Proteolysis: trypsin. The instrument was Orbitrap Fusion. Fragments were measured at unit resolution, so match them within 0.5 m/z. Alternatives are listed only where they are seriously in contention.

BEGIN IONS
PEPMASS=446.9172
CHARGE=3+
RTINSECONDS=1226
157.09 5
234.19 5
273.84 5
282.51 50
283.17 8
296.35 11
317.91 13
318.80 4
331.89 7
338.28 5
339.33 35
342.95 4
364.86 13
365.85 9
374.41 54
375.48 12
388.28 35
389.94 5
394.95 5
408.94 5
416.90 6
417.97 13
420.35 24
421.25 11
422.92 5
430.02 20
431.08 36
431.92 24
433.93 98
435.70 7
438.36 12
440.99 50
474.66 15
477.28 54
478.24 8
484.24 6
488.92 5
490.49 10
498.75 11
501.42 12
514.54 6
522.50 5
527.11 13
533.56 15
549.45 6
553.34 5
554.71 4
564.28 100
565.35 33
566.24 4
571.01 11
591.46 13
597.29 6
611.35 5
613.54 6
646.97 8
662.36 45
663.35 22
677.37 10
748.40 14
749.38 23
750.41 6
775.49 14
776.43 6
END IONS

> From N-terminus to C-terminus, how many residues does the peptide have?
Number of residues: 13.

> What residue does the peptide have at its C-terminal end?
The residue is lysine (K).

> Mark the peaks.
y2 +SK: 234.19
y4 +GE: 420.35
y5 +G: 477.28
y6 +S: 564.28
y6++: 282.51
y7 +I: 677.37
y7++: 339.33
y8 +A: 748.40
y9++ +I: 431.08
y11++ +HV: 549.45
y12++ +Q: 613.54
b5: 591.46
b5++: 296.35
b6 +A: 662.36
b6++: 331.89
b7 +I: 775.49
b7++: 388.28
b10++ +SGG: 488.92
b11++ +E: 553.34
p-H2O+++: 440.99
y6 iso1: 565.35
b6 iso1: 663.35
b7 iso1: 776.43

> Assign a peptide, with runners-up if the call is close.
  IQHVIAISGGESK, near certain

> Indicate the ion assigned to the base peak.
It is y6 at m/z 564.28: the last 6 residues (SGGESK), charge 1+.

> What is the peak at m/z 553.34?
m/z: 553.34 | Ion: b11++ | Description: the first 11 residues (IQHVIAISGGE), charge 2+

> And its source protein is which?
Sugar-binding domain-containing protein (PTZ04_14505, A0ABT5UR84), residues 318 to 330; number of other genes with the same peptide: 2.

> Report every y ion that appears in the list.
y2, y4, y5, y6, y7, y8, y9, y11 and y12.